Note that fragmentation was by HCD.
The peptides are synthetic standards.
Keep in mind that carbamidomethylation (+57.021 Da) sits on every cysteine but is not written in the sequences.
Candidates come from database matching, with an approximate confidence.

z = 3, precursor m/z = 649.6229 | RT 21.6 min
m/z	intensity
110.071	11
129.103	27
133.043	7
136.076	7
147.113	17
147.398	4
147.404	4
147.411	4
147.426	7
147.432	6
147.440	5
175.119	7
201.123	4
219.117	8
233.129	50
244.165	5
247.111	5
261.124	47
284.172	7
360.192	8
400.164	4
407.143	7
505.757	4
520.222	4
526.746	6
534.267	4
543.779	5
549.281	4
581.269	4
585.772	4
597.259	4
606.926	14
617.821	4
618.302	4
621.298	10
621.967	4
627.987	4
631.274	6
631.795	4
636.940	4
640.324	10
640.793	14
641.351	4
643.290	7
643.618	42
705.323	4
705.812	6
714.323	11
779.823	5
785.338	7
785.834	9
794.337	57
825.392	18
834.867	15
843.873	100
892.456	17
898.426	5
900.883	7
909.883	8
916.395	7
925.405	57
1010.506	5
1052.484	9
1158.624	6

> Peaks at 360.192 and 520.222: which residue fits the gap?
Peak-to-peak difference 160.030; matches cysteine (C) with carbamidomethylation, residue mass 160.031.

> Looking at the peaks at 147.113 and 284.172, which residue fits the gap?
Delta = 137.059; match: histidine (H) (residue mass 137.059).

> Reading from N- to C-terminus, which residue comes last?
Lysine [K].

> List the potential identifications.
PYVCQECGKGFSYSHK
Probability: 0.99
Also possible: none in contention

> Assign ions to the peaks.
imm. H at 110.071; y1-H2O+ at 129.103; imm. C(cam) at 133.043; imm. Y at 136.076; y1+ at 147.113; a2+ at 233.129; b2+ at 261.124; y2+ at 284.172; b3+ at 360.192; y9++ at 505.757; b4+ at 520.222; y4+ at 534.267; y10++ at 585.772; y5+ at 621.298; prec-H2O+++ at 643.618; y12-H2O++ at 705.323; y12-NH3++ at 705.812; y12++ at 714.323; b13-H2O++ at 779.823; y13-H2O++ at 785.338; y13-H2O++ 13C at 785.834; y13++ at 794.337; y7+ at 825.392; y14-H2O++ at 834.867; y14++ at 843.873; b15++ at 900.883; y15-H2O++ at 916.395; y15++ at 925.405; y9+ at 1010.506

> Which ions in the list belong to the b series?
b2, b3, b4 and b15.

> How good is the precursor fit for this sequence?
The computed m/z is 649.6223; the error is therefore +0.9 ppm.